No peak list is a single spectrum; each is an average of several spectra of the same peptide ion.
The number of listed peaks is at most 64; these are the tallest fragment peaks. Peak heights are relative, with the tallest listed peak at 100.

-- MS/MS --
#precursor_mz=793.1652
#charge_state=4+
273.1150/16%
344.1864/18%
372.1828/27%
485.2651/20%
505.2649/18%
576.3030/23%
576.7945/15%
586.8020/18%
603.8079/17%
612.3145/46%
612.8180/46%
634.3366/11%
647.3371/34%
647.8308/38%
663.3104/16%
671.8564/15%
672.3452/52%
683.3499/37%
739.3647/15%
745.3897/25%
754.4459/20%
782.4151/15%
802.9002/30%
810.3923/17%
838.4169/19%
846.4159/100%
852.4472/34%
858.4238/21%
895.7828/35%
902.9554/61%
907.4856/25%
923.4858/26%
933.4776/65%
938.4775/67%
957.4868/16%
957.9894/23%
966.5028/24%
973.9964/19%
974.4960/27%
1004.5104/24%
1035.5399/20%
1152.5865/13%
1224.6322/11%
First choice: ASNVLLRPDADAAALSDFGLHQLFAASTAAR [very high, 99%]
Molecular formula: C139H221N41O44
Peak assignments:
mz,ion
846.4159,y(16)++
938.4775,y(18)++
933.4776,y(27)+++
902.9554,y(17)++
612.8180,b(12)++ isotope
612.3145,b(12)++
647.8308,b(13)++
683.3499,b(14)++
895.7828,y(26)+++
647.3371,y(7)+
802.9002,y(15)++
372.1828,b(4)+
974.4960,y(19)++ isotope
745.3897,y(14)++
907.4856,y(9)+
1004.5104,y(29)+++
576.3030,y(6)+
485.2651,b(5)+
1035.5399,y(10)+
754.4459,b(7)+
973.9964,y(19)++
505.2649,y(5)+
344.1864,a(4)+
586.8020,y(11)++
273.1150,b(3)+
671.8564,y(13)++
576.7945,b(11)++
1152.5865,b(11)+
634.3366,y(12)-H2O++

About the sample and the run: Biological source: Zea mays. Fragmentation | CID.